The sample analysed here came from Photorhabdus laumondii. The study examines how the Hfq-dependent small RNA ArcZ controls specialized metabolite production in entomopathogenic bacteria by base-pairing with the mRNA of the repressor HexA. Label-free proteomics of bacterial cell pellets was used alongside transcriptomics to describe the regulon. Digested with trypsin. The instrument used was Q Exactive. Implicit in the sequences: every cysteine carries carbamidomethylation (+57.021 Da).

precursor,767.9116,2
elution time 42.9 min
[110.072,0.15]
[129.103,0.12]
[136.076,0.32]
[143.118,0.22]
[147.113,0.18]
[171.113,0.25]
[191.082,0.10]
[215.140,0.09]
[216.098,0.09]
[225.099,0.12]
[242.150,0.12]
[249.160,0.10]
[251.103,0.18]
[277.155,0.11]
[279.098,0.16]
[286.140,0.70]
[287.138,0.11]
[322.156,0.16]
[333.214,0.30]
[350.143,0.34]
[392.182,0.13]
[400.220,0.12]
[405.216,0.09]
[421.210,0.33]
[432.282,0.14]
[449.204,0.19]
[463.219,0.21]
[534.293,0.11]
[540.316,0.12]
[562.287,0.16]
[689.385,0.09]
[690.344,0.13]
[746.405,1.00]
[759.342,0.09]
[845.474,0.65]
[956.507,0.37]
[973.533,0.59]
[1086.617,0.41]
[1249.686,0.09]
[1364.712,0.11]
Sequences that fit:
#1 VADYLQVGQEVSVK - 99%
Mass error: +3.1 ppm | Intensity explained: 81% | Bonds covered: 10 of 13 | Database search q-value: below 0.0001 | From protein: Polyribonucleotide nucleotidyltransferase (pnp, Q7MYZ0) | Location: 662-675 | Organism: Photorhabdus laumondii | Observed mass: 1533.809 Da | Order not fixed by the main ion series: V1-A2, Q9-E10, S12-V13
Identified fragments: 129.103: y1-H2O | 136.076: immonium Y | 143.118: a2 | 147.113: y1 | 171.113: b2 | 242.150: int(LQ) | 249.160: int(YL-CO) | 251.103: int(DY-CO) | 277.155: int(YL) | 279.098: int(DY) | 286.140: b3 | 287.138: b3 isotope | 333.214: y3 | 392.182: int(DYL) | 405.216: int(YLQ) | 421.210: a4 | 432.282: y4 | 449.204: b4 | 463.219: int(ADYL) | 534.293: a5 | 562.287: b5 | 689.385: y6 | 690.344: b6 | 746.405: y7 | 845.474: y8 | 973.533: y9 | 1086.617: y10 | 1249.686: y11 | 1364.712: y12